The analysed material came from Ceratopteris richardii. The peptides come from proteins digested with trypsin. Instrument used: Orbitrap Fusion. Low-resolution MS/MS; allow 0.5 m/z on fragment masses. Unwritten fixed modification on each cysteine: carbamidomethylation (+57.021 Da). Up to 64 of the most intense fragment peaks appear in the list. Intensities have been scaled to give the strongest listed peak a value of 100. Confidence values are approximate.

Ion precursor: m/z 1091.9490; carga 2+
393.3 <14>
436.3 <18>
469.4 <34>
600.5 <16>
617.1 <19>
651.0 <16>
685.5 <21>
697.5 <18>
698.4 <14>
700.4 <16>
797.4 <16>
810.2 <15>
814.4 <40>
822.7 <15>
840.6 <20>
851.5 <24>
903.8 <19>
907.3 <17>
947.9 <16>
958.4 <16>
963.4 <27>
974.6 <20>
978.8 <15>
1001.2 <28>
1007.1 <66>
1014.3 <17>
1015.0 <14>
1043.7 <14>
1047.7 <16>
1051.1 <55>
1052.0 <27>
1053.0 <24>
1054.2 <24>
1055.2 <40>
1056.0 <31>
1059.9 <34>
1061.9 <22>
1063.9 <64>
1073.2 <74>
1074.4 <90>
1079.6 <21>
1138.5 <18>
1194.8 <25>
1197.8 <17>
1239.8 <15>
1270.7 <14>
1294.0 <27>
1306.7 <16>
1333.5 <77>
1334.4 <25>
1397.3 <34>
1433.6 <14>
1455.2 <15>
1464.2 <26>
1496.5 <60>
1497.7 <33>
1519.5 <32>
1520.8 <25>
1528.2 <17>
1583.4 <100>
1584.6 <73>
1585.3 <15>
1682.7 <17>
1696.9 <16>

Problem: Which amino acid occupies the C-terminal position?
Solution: Arginine, R.

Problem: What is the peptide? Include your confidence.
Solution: GIGDGTVSYGM[Oxidation]DDSDDIFM[Oxidation]R
Chance of being right: 99%

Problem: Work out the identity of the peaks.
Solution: [(469.4, "y_3"), (600.5, "b_7"), (697.5, "y_5"), (907.3, "b_10"), (1007.1, "y_18^2"), (1014.3, "y_8"), (1063.9, "y_19^2"), (1333.5, "y_11"), (1334.4, "y_11 isotope"), (1496.5, "y_12"), (1497.7, "y_12 isotope"), (1583.4, "y_13"), (1584.6, "y_13 isotope"), (1682.7, "y_14")]